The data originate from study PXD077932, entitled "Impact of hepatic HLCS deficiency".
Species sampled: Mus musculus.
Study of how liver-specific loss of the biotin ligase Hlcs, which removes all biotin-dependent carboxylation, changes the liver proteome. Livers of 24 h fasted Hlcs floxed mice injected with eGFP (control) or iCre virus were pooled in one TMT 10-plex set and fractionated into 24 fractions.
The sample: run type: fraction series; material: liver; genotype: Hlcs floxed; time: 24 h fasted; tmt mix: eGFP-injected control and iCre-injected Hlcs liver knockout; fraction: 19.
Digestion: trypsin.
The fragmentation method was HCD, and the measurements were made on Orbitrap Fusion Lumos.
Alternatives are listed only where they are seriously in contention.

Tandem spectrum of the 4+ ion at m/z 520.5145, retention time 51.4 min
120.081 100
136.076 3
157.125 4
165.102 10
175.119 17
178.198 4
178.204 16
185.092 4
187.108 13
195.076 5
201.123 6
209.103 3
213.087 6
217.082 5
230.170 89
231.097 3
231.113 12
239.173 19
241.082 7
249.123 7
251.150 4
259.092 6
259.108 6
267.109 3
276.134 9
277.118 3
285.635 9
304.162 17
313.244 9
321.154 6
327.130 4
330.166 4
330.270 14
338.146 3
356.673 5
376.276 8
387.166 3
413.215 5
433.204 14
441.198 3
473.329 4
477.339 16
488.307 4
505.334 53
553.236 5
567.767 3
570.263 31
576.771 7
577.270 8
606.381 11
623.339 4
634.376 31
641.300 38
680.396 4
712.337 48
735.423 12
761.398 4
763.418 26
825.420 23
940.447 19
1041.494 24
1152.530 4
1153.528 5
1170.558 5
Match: K(tmt)FEEFQTDLAAHEER, 90% / (tmt)-KFEEFQTDLAAHEER, 5%
The fragments leave the site open.
Chemical formula: C89[13C]4H140N23[15N]O30 | Calculated mass: 2078.0272 Da | Matched intensity: 80% | From protein: Spectrin alpha chain, non-erythrocytic 1 (Sptan1, P16546) | Protein positions: 190-204 | Protein's organism: Mus musculus | Neutral mass: 2078.029 Da | Order not fixed by the main ion series: K1-F2, F5-Q6
Peaks accounted for, assuming the first: F immonium (120.081) | y1 (175.119) | internal-AH (209.103) | internal-TD (217.082) | whole tag (230.170) | internal-EE-CO (231.097) | internal-EE-H2O (241.082) | internal-EE (259.092) | internal-HE (267.109) | internal-FQ (276.134) | y4-NH3^2 (277.118) | y4^2 (285.635) | y2 (304.162) | y5^2 (321.154) | internal-TDL (330.166) | a1 (330.270) | internal-AHE (338.146) | y6^2 (356.673) | y7^2 (413.215) | y3 (433.204) | a2 (477.339) | b2-NH3 (488.307) | b2 (505.334) | y4-NH3 (553.236) | y4 (570.263) | y10-NH3^2 (576.771) | y10-NH3^2 isotope (577.270) | a3 (606.381) | b3 (634.376) | y5 (641.300) | y6 (712.337) | a4 (735.423) | b4 (763.418) | y7 (825.420) | y8 (940.447) | y9 (1041.494) | y10-NH3 (1152.530) | y10-NH3 isotope (1153.528)